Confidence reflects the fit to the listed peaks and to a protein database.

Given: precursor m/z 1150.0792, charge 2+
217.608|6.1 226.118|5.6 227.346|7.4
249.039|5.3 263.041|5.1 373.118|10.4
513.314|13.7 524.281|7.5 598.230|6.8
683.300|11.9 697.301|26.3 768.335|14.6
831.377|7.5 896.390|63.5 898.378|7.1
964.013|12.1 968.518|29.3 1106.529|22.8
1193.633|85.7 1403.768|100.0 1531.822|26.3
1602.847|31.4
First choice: DPC[Carbamidomethyl]PQVAQPIPQPQTEPQLR, probability 90%
Elemental formula: C99H159N29O32S | Share of listed intensity explained: 90% | Bonds covered: 8 of 19 | Protein match: Autism susceptibility gene 2 protein (AUTS2, Q8WXX7) | Location: 297-316 | Protein's organism: Homo sapiens | Neutral mass: 2298.144 Da | Residues the ladder does not order: D1-C3, P4-Q5, P9-I10, P11-Q12, P13-E16, P17-R20
What each peak is: internal-PQ = 226.12, b3 = 373.12, y4 = 513.31, internal-PQVAQ = 524.28, b5 = 598.23, b6 = 697.30, b7 = 768.34, b8 = 896.39, y17++ = 964.01, y8 = 968.52, b10 = 1106.53, y10 = 1193.63, y12 = 1403.77, y13 = 1531.82, y14 = 1602.85

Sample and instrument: Organism(s): Homo sapiens. Sample details: strain: U2OS; extract: His10-SUMO-2 conjugate purification (denaturing). Protease: trypsin. Acquired with HCD fragmentation.